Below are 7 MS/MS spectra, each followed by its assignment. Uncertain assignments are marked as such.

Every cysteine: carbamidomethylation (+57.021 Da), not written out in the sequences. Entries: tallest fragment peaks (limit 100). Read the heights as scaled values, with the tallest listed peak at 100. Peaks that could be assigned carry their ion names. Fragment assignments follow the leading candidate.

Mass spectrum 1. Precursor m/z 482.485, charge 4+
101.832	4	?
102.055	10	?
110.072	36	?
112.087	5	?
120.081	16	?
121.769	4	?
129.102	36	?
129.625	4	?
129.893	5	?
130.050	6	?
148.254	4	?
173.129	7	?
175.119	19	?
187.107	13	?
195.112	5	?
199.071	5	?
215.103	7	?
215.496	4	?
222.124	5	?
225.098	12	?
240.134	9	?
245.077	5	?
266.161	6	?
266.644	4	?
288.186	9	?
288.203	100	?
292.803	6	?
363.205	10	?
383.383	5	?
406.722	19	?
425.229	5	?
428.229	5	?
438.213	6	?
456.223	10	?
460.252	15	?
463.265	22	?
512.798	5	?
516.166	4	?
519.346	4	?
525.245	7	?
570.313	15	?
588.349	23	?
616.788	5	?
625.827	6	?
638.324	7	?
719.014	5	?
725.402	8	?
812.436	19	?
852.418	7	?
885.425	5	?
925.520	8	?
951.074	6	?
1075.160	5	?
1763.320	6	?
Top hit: not identified
Measured neutral mass: 1925.911 Da

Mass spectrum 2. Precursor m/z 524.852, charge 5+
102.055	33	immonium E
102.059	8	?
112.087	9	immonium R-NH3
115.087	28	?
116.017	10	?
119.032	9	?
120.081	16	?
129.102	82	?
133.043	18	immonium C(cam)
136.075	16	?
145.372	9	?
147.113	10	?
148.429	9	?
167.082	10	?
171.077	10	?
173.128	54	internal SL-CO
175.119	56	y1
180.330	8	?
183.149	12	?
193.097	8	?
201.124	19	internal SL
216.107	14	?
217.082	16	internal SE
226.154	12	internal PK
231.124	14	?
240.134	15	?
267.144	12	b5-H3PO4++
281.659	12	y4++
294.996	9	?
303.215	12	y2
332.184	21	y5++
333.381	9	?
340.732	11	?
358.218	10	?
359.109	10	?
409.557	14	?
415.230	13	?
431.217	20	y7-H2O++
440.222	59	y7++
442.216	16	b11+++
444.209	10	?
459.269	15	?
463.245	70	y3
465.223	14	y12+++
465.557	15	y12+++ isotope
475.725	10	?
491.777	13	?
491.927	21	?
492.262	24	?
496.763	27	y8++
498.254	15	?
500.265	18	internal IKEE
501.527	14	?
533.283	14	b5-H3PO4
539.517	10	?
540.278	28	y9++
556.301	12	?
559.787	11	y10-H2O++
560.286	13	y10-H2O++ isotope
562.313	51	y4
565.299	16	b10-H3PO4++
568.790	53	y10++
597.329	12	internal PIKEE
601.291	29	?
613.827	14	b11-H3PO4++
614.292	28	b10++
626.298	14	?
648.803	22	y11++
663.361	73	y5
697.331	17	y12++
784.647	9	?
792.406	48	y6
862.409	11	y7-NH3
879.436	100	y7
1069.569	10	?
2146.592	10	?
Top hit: TPKHS[Phospho]PIKEEPCGSLSETVCKR
Conf.: 70%
Alternative assignments: T[Phospho]PKHSPIKEEPCGSLSETVCKR, probability 30%
The fragments leave the site open.
Measured neutral mass: 2619.224 Da

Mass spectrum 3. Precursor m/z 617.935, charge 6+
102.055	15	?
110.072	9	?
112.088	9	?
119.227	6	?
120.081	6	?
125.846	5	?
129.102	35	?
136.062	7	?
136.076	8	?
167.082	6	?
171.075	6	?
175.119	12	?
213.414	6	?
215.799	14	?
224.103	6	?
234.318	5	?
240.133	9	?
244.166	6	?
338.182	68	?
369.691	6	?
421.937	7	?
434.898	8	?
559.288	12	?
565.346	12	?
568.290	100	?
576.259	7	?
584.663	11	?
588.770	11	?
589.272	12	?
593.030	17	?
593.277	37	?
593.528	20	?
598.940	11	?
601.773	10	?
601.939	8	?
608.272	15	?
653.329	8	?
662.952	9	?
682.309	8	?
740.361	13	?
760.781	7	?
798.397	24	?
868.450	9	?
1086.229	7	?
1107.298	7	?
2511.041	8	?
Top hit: unidentified
Measured neutral mass: 3701.566 Da

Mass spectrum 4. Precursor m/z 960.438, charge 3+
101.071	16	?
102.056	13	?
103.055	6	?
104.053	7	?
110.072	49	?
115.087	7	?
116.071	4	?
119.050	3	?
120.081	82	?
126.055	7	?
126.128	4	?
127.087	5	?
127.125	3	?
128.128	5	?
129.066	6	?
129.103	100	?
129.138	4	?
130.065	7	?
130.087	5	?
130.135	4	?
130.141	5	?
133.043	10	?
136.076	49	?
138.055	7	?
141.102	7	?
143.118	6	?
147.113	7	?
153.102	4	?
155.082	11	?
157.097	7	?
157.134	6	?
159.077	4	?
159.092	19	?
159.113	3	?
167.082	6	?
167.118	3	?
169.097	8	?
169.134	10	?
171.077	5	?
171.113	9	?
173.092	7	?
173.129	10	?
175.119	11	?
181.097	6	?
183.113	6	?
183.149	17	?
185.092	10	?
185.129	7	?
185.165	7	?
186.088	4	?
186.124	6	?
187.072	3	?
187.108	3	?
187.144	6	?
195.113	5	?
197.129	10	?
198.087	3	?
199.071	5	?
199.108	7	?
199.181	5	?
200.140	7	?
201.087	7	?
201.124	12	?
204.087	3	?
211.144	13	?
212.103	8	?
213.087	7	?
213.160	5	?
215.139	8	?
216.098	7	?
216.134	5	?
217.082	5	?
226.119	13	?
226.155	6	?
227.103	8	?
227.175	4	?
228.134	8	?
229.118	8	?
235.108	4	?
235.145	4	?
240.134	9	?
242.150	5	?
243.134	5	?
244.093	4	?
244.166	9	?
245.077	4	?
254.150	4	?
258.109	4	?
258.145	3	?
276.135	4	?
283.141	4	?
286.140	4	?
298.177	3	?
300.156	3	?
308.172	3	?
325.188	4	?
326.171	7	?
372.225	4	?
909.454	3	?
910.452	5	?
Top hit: not identified
Measured neutral mass: 2878.292 Da

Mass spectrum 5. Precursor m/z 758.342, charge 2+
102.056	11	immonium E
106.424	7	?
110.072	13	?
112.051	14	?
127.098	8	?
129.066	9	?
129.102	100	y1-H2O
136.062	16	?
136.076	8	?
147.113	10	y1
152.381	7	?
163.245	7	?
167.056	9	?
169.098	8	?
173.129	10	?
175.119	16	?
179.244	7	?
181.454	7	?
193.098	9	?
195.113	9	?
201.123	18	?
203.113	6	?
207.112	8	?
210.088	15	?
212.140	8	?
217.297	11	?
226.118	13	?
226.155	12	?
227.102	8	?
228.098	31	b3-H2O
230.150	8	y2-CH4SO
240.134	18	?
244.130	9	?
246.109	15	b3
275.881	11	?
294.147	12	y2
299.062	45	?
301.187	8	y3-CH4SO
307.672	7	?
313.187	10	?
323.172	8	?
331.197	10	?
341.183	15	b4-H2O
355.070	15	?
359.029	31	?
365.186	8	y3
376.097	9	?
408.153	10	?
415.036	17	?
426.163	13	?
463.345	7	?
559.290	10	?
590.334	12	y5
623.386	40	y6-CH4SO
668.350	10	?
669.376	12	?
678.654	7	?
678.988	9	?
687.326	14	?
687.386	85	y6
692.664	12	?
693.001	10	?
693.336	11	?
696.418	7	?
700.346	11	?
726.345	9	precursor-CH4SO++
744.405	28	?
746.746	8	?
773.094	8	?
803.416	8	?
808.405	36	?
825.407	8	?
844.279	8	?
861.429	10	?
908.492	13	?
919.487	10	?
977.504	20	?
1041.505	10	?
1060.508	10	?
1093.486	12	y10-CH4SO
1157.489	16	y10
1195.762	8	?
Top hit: ASSLSESS[Phospho]PPKAM[Oxidation]K
Conf.: 50%
Alternative assignments: ASSLS[Phospho]ESSPPKAM[Oxidation]K, probability 35%; ASSLSES[Phospho]SPPKAM[Oxidation]K, probability 15%
The fragments leave the site open.
Measured neutral mass: 1514.669 Da

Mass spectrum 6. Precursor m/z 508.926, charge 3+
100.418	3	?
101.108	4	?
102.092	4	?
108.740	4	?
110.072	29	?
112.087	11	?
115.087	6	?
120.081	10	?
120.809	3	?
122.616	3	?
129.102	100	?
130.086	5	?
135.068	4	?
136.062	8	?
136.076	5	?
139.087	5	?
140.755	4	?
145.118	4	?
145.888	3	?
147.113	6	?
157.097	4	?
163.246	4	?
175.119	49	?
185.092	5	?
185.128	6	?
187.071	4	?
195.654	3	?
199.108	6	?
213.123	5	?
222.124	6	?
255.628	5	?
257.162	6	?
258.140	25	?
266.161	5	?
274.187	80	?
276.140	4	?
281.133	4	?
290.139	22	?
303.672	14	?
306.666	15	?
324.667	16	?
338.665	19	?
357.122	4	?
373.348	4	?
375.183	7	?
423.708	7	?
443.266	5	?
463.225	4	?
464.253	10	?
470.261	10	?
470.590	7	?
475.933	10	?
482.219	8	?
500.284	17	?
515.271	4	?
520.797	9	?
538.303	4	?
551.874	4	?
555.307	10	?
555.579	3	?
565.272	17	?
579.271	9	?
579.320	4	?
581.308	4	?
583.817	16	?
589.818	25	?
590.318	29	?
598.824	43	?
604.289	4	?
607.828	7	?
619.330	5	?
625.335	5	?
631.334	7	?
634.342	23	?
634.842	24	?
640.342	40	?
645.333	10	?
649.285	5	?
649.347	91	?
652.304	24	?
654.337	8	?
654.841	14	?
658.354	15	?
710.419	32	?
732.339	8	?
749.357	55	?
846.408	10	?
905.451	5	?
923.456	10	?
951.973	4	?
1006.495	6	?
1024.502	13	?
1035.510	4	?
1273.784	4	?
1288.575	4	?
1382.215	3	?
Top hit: unassigned
Measured neutral mass: 1523.756 Da

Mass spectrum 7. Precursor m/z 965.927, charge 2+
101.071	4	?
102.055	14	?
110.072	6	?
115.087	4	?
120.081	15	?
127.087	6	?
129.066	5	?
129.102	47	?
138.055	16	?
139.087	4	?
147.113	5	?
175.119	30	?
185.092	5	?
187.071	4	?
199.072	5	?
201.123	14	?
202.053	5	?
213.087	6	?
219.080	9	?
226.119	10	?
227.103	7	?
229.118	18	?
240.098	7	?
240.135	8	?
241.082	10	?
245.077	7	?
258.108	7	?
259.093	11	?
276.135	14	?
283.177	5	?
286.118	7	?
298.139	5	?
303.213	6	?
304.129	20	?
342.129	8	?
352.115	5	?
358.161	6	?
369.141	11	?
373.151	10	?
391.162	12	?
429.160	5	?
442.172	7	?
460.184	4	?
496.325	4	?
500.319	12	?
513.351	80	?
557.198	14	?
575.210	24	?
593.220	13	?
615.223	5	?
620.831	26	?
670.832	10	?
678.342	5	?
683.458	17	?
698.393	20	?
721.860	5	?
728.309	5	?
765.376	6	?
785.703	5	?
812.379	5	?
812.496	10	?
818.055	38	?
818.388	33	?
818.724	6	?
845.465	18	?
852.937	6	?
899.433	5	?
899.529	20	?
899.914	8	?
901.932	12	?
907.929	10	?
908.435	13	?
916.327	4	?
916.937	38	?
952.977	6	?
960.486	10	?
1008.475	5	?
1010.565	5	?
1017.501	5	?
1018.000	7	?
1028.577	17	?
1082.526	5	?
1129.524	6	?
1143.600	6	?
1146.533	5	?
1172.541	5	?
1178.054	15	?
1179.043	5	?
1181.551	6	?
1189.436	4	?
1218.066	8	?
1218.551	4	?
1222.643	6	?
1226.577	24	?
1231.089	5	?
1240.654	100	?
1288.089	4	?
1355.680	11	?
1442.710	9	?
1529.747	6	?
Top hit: no confident match
Measured neutral mass: 1929.839 Da

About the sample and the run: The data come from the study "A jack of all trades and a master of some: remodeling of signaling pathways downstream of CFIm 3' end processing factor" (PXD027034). Sampled organism(s): Homo sapiens. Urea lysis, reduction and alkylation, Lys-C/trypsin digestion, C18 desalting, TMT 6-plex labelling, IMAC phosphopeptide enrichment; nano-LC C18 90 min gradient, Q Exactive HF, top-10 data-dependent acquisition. Data acquired on Q Exactive HF.